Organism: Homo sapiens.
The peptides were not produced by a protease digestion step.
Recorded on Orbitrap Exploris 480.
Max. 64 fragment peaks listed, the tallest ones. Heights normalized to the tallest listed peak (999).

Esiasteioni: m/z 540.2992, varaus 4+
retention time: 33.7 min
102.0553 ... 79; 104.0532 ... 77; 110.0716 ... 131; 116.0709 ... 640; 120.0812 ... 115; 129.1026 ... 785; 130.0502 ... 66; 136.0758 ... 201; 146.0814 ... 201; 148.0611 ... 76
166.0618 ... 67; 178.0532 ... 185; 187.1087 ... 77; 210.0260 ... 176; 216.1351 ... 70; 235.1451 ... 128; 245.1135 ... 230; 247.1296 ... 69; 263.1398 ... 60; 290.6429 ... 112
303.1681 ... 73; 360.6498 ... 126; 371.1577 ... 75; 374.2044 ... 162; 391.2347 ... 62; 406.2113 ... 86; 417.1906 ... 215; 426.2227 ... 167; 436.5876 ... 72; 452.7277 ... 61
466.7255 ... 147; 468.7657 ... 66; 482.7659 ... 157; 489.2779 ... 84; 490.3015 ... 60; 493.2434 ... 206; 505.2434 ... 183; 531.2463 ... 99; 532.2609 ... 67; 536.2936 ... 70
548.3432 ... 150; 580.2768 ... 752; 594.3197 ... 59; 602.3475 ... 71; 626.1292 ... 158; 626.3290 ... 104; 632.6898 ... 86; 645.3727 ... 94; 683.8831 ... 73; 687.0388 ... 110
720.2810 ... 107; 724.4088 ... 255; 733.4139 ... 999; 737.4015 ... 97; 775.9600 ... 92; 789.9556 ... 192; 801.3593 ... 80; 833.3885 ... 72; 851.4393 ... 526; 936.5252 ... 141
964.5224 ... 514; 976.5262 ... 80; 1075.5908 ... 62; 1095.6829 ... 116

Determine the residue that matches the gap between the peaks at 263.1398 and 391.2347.
Spacing 128.0949 -> lysine (K), residue mass 128.0950.

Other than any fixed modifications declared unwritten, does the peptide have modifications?
None.

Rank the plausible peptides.
VYKVLKQVHPDTGISSKAMG
Match confidence: 0.99

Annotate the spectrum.
- immonium M, 104.0532
- immonium H, 110.0716
- immonium Y, 136.0758
- internal SK, 216.1351
- a2, 235.1451
- y5++, 247.1296
- b2, 263.1398
- y6++, 290.6429
- internal SSK, 303.1681
- internal PDTG, 371.1577
- b3-NH3, 374.2044
- b3, 391.2347
- y4, 406.2113
- y9++, 426.2227
- b11+++, 436.5876
- b13+++, 489.2779
- b4, 490.3015
- y5, 493.2434
- y11++, 532.2609
- b9++, 548.3432
- y6, 580.2768
- y18+++, 632.6898
- b11-H2O++, 645.3727
- y19+++, 687.0388
- b13-H2O++, 724.4088
- b13++, 733.4139
- b14++, 789.9556
- y9, 851.4393
- b9, 1095.6829

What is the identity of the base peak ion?
m/z: 733.4139 | Ion: b13++ | Description: the first 13 residues (VYKVLKQVHPDTG), charge 2+

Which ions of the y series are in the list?
y4, y5, y6, y9, y11, y18 and y19.

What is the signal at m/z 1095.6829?
mz=1095.6829; ion=b9; description=the first 9 residues (VYKVLKQVH), charge 1+

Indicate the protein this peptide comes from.
Histone H2B type 3-B (H2BC26, Q8N257), residues 42 to 61; the same sequence is also encoded elsewhere (other genes: 13).